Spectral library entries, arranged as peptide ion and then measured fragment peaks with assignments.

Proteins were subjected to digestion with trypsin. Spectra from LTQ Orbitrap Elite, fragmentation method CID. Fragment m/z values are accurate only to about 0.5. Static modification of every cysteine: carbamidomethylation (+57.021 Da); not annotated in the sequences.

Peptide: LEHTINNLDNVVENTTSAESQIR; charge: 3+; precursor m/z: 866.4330
503.28   387 [y4]
526.17   165
614.51   143
618.36   244 [y11 2+]
619.26   150
623.72   229
632.39   981 [y5]
649.92   159
673.18   149
681.84   171 [b12 2+]
698.48   138
703.41   659 [y6]
708.39   166 [b6]
735.46   197
746.65   214 [b13 2+]
750.63   154
764.55   158
772.54   142
779.68   152
790.48   999 [y7]
791.52   288 [y7 M+1]
794.53   158 [b14-H2O 2+ or a7]
803.54   311 [b14 2+]
804.54   149
813.72   373
822.54   244 [b7]
824.68   136
827.82   235
830.98   677
834.29   176
835.10   221
836.12   304
837.28   157
886.65   155
891.48   896 [y8]
892.54   230 [y8 M+1]
895.41   198
904.62   185 [b16 2+]
930.14   174
939.22   369 [b17-H2O 2+]
942.10   186
948.13   213 [b17 2+]
974.34   160
975.17   154
983.83   163 [b18 2+]
991.59   241
992.56   256 [y9]
993.55   173 [y9 M+1]
1048.16   450 [b19 2+]
1050.47   169
1088.65   160
1089.66   198
1106.60   261 [y10]
1146.79   168
1155.88   201 [b21 2+]
1203.83   138
1212.41   298 [b22 2+]
1217.65   231
1218.64   307
1235.67   366 [y11]
1263.72   302 [b11]
1264.71   148 [b11 M+1]
1334.74   152 [y12]
1362.77   223 [b12]
Posterior probability: 99%